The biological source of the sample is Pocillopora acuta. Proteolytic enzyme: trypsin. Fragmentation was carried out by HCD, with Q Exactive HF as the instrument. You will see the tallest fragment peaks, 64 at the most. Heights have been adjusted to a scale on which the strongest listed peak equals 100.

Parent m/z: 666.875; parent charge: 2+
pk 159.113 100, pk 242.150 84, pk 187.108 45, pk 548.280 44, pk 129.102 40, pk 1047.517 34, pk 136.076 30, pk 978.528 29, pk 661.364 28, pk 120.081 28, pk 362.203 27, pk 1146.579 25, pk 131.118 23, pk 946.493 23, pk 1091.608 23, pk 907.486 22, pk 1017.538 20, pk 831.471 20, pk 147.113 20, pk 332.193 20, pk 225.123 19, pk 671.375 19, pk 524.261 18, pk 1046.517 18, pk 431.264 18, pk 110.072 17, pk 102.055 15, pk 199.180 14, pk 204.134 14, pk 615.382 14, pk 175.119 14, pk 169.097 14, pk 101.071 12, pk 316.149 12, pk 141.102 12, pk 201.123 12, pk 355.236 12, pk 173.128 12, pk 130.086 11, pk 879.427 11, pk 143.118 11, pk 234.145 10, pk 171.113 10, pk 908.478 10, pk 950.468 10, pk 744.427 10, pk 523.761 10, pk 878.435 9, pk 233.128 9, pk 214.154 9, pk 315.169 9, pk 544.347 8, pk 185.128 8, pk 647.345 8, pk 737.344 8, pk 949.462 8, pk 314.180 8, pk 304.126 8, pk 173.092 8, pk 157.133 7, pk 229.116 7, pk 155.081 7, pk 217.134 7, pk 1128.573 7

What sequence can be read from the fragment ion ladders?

Precursor: m/z 666.875; charge: 2+; neutral mass: 1331.735 Da.

y ladder as read from the C-terminus, with water plus a proton (19.018) as the base:
y1 147.113: +128.095 = K
y2 204.134: +57.021 = G
y3 332.193: +128.059 = Q
y4 431.264: +99.071 = V
y5 544.347: +113.083 = L/I
y6 615.382: +71.035 = A
y7 744.427: +129.045 = E
y8 907.486: +163.059 = Y
y9 978.528: +71.042 = A
y10 1091.608: +113.080 = L/I
From the last y ion to the intact peptide (MH+): 241.13 = possibly L/I + Q (order not shown)

Beginning at a proton (1.007), read the b ions from the N-terminus:
b2 242.150: +241.143 = possibly L/I + Q (order not shown)
b3 355.236: +113.086 = L/I

Putting the steps together: [241.143 Da]LAYEALVQGK. This is not a full sequence. Each L may be isoleucine.

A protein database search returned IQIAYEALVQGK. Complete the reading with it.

Gap 241.143 -> IQ (241.143)
The whole peptide comes to 1331.745 Da, against 1331.735 measured.

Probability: 0.90
Peak annotations: 242.15 = b2, 187.11 = y2-NH3, 129.10 = y1-H2O, 136.08 = imm(Y), 978.53 = y9, 1091.61 = y10, 907.49 = y8, 147.11 = y1, 332.19 = y3, 225.12 = b2-NH3, 431.26 = y4, 102.06 = imm(E), 204.13 = y2, 615.38 = y6, 101.07 = imm(Q), 355.24 = b3, 130.09 = y1-NH3, 744.43 = y7, 214.15 = a2, 315.17 = y3-NH3, 544.35 = y5, 314.18 = y3-H2O
Another precursor seems to contribute: SVEADGLLWGASK, 2+, precursor 666.84. Ions: 234.15 = y2, 316.15 = b3, 362.20 = y4, 548.28 = y5, 661.36 = y6, 831.47 = y8, 1017.54 = y10, 1146.58 = y11